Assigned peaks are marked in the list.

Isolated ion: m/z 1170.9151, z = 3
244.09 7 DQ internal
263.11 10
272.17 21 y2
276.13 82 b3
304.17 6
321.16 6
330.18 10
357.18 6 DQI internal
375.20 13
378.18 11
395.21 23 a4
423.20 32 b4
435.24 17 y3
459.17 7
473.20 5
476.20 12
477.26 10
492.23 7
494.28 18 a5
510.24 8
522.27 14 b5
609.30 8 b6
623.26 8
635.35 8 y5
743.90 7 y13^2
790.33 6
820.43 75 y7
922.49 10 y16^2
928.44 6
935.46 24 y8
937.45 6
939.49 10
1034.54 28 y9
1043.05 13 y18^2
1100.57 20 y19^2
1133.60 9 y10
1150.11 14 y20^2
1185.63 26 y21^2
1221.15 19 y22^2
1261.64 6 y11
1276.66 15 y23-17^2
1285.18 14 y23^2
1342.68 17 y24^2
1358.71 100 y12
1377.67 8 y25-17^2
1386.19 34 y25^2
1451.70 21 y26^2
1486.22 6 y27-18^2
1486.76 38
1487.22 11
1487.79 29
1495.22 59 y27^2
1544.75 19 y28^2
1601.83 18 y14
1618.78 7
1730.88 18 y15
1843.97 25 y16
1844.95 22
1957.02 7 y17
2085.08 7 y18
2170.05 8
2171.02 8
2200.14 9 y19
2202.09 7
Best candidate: GFAFVSMSDQAAVDQILEDKPQVVDGQTVYPR [99%]
Mods: none
Elemental formula: C155H240N40O51S
Backbone bonds with an ion: 26 of 31
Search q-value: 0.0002
Protein match: RRM domain-containing protein (pdam_00019346, A0A3M6V0W7)
Stretches of unproven order: G1-A3, G26-Q27, T28-V29, P31-R32

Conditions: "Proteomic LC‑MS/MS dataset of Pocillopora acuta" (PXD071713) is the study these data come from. This sample is of Pocillopora acuta origin. Sample details: material: whole larvae (pool of 10); time: stage 4 settler. Cleavage enzyme: trypsin. The peptide ions were fragmented by HCD; the mass spectrometer was Q Exactive HF.